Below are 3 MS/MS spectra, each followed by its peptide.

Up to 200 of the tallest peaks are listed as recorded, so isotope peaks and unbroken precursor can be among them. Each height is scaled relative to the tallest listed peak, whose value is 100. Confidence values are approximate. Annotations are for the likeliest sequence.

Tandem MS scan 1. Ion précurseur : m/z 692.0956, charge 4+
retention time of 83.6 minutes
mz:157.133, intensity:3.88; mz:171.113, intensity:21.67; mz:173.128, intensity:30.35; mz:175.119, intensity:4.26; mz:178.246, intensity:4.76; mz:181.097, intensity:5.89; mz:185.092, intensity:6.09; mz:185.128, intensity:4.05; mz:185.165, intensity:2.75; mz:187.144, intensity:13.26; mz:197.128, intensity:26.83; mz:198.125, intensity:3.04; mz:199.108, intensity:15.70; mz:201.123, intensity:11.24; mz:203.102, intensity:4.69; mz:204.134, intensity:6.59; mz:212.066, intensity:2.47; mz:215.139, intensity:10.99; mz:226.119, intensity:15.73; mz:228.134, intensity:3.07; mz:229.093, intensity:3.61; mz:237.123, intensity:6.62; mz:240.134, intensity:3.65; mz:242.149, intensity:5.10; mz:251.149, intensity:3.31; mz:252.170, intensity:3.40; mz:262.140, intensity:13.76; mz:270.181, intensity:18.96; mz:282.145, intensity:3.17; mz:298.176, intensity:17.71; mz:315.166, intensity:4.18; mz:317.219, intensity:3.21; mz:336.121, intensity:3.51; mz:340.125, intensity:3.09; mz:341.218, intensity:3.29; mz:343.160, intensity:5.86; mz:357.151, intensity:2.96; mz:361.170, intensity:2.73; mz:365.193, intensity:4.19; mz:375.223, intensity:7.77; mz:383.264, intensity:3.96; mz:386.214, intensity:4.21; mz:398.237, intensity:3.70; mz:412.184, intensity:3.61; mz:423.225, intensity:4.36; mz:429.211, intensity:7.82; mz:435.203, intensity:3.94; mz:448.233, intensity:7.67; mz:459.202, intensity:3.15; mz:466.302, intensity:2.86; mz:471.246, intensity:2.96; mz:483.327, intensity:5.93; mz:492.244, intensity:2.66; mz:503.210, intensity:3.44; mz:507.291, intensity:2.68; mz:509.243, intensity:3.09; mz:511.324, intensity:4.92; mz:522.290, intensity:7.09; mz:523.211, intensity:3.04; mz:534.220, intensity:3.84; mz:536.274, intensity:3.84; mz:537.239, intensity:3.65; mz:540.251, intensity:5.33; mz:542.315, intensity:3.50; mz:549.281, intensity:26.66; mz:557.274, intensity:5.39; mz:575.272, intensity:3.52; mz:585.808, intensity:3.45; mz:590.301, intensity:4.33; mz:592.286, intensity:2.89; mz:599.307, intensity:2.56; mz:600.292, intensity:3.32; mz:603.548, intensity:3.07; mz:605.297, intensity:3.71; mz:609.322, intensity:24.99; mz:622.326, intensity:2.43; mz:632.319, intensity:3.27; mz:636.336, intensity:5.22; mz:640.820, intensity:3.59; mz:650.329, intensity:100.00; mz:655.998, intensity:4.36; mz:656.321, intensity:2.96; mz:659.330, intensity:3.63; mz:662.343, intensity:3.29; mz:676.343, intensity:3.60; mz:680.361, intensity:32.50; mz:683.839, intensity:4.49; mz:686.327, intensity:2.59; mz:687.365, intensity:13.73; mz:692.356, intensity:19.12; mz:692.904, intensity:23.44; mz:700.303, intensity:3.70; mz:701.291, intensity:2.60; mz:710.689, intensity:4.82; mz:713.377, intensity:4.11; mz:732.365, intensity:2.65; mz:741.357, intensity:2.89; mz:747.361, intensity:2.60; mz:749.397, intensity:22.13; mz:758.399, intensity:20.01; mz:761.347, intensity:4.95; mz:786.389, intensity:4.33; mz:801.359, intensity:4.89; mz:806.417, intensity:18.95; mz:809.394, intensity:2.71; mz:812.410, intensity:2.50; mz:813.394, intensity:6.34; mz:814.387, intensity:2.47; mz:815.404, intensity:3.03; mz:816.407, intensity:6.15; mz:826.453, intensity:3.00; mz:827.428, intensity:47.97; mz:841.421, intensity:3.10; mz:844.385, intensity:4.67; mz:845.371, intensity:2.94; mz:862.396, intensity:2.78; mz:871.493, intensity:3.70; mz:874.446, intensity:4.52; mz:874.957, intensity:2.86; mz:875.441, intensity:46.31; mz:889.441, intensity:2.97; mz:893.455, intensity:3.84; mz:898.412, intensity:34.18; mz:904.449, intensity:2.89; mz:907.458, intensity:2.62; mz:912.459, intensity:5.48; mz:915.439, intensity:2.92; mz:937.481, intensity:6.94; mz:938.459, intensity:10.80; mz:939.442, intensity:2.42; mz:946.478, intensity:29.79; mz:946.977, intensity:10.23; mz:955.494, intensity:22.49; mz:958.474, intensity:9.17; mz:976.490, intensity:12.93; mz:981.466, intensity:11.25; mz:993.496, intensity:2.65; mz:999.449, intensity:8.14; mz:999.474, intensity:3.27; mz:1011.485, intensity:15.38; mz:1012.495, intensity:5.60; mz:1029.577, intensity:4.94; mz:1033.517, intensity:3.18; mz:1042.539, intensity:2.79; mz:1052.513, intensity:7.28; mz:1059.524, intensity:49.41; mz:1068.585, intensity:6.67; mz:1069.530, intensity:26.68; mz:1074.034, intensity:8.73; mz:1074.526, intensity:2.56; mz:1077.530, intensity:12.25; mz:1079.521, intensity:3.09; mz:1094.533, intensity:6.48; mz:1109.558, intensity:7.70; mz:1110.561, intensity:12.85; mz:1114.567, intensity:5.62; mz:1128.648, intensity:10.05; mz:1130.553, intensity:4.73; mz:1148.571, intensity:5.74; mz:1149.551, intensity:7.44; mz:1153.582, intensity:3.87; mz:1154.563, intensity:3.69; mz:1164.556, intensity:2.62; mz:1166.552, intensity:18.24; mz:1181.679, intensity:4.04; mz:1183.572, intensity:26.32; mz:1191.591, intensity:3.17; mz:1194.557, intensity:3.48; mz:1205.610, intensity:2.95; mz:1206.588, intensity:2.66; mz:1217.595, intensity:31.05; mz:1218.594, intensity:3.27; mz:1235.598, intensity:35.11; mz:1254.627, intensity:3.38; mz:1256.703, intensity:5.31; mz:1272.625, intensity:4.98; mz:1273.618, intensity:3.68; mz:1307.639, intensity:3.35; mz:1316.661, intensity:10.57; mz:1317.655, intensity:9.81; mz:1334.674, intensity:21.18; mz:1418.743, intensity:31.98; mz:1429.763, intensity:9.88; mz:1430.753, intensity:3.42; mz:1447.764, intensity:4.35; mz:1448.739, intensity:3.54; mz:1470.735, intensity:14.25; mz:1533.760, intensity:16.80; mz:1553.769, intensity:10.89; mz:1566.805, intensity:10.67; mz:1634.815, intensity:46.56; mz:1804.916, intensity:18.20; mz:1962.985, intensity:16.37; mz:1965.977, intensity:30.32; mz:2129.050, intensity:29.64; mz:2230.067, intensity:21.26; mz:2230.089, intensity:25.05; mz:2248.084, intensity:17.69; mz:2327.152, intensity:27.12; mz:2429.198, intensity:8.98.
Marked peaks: 173.128 a2, 175.119 y1, 201.123 b2, 315.166 b3, 336.121 int. YGD, 343.160 int. DLN, 365.193 int. LNH, 448.233 y3, 534.220 int. PTYGD, 549.281 y4, 632.319 y5-H2O, 650.329 y5, 732.365 y6-NH3, 749.397 y6, 806.417 y7, 875.441 y8-H2O, 893.455 y8, 976.490 y9-CH4SO, 1077.530 y10-CH4SO, 1194.557 b11-H2O, 1217.595 y22-NH3^2, 1254.627 y11, 1307.639 b12-H2O, 1804.916 y16
Top hit: LSNPTYGDLNHLVSLTM(ox)SGVTTC(cam)LR, 90%
PTMs: oxidation on M17 and carbamidomethylation on C23; Neutral mass: 2764.353 Da; Residues the ladder does not order: L1-S2, P4-L9, N10-S14, L15-M17, C23-L24
Probably co-isolated: SLNNQFASFIDK/2 at m/z 692.35, with 262.140 y2, 375.223 y3, 429.211 b4, 522.290 y4, 609.322 y5, 680.361 y6, 827.428 y7, 955.494 y8, 1069.530 y9, 1183.572 y10

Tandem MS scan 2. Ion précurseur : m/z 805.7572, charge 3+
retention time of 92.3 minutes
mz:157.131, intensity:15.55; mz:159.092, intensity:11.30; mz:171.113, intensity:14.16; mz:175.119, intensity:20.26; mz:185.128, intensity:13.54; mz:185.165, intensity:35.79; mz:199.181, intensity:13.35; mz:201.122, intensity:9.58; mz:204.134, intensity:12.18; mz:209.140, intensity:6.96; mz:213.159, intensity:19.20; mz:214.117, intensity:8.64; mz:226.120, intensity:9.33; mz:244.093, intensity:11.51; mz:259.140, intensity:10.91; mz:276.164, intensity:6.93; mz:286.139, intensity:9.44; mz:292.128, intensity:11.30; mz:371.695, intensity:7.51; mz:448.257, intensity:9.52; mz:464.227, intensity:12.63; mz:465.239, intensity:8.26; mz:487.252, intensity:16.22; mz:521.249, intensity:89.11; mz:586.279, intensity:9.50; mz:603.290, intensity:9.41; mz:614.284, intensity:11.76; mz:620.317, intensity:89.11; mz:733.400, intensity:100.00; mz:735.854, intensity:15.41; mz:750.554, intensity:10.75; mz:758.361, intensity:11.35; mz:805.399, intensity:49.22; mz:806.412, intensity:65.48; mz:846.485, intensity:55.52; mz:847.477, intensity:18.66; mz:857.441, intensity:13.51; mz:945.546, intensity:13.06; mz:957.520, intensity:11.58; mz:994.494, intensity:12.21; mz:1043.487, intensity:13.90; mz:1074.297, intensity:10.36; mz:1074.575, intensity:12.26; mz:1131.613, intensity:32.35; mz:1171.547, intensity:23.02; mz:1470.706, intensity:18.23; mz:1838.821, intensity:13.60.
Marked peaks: 157.131 a2, 171.113 int. IG, 175.119 y1, 185.128 b2, 185.165 int. VL-CO, 213.159 int. VL, 214.117 int. VGG, 244.093 int. QD, 259.140 y2-NH3, 276.164 y2, 286.139 int. DIG, 464.227 y4, 521.249 y5, 586.279 b11^2, 603.290 y6-NH3, 620.317 y6, 733.400 y7, 735.854 b14^2, 846.485 y8, 945.546 y9, 1131.613 y11, 1171.547 b11, 1470.706 b14
Top hit: ALQDAEVSKNDIGEVLLVGGMTR, 99%
PTMs: none; Neutral mass: 2414.250 Da; Residues the ladder does not order: A1-L2, Q3-D11, G13-E14, G20-M21

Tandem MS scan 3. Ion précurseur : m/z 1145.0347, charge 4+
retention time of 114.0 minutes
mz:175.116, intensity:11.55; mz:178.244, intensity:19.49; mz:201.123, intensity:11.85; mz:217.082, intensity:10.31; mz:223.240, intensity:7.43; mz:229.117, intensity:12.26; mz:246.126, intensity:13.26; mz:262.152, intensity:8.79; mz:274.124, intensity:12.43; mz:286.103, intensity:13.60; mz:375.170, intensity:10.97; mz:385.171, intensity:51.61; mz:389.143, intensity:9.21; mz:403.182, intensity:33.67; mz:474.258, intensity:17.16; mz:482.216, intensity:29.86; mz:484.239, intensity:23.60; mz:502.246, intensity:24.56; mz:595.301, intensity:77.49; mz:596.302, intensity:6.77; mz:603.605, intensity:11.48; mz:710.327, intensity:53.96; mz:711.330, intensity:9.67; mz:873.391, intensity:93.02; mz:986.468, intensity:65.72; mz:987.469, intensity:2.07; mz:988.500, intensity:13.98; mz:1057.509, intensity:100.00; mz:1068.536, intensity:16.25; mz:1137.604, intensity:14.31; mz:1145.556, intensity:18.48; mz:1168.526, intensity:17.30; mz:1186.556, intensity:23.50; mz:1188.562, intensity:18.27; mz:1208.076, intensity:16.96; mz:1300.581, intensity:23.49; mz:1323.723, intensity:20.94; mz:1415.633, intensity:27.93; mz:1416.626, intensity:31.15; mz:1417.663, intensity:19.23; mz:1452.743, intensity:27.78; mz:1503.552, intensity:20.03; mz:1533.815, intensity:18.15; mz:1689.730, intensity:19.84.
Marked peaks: 175.116 y1, 201.123 int. TV, 217.082 int. DT, 229.117 int. VE, 385.171 b4-H2O, 403.182 b4, 474.258 a5, 482.216 y3, 484.239 b5-H2O, 502.246 b5, 595.301 y4, 596.302 y4 M+1, 710.327 y5, 711.330 y5 M+1, 873.391 y6, 986.468 y7, 987.469 y7 M+1, 1057.509 y8, 1168.526 y9-H2O, 1186.556 y9, 1300.581 y10, 1415.633 y11, 1416.626 y11 M+1
Top hit: VSDTVVEPYNATLSVHQLVENTDETFC(cam)IDNEALYDIC(cam)FR, 90%
PTMs: carbamidomethylation on C27 and carbamidomethylation on C37; Neutral mass: 4576.110 Da; Residues the ladder does not order: V1-T4, V6-I28, C37-F38

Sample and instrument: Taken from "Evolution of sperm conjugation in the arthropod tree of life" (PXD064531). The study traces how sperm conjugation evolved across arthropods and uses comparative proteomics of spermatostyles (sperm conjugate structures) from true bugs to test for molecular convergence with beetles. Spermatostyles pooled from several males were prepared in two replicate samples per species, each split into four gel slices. Enzymatic digestion was performed using trypsin. These spectra were measured on Orbitrap Fusion Lumos.